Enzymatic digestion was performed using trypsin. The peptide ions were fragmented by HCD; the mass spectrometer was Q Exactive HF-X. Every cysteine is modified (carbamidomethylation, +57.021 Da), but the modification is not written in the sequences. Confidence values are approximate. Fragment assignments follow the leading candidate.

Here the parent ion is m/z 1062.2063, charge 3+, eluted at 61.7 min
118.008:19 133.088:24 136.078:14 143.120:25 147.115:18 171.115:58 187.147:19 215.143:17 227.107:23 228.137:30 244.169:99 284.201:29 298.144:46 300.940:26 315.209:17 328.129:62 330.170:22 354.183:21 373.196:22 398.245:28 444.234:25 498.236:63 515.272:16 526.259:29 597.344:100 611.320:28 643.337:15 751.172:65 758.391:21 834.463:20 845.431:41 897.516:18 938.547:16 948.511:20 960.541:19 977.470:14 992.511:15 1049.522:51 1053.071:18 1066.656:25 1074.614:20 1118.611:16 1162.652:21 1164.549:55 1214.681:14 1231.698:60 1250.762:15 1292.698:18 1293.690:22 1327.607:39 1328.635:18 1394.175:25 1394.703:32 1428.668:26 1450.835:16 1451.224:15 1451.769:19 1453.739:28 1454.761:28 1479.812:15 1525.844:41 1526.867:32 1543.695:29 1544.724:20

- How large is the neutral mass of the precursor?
  Taking the proton mass 1.00728 off the m/z and then multiplying by 3 gives 3183.597 Da.

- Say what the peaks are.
  y5+ 498.236; y3+ 328.129; b12+ 1231.698; b2+ 171.115; y11+ 1164.549; y10+ 1049.522; int(PEA) 298.144; y8+ 845.431; y12+ 1327.607; int(PEALD) 526.259; b3+ 284.201; y14+ 1543.695; b4+ 398.245; y6+ 611.320; y13+ 1428.668; y26++ 1394.175; a2+ 143.120; int(LDT) 330.170; y7+ 758.391; b11+ 1118.611; y9+ 992.511; y27++ 1451.224; b12-NH3+ 1214.681; y18++ 977.470; Y immonium 136.078

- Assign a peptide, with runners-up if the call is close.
  1. VAINPTLTHGNLPEALDTYDGFSFIGLHGD (0.99)

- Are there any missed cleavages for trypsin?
  No.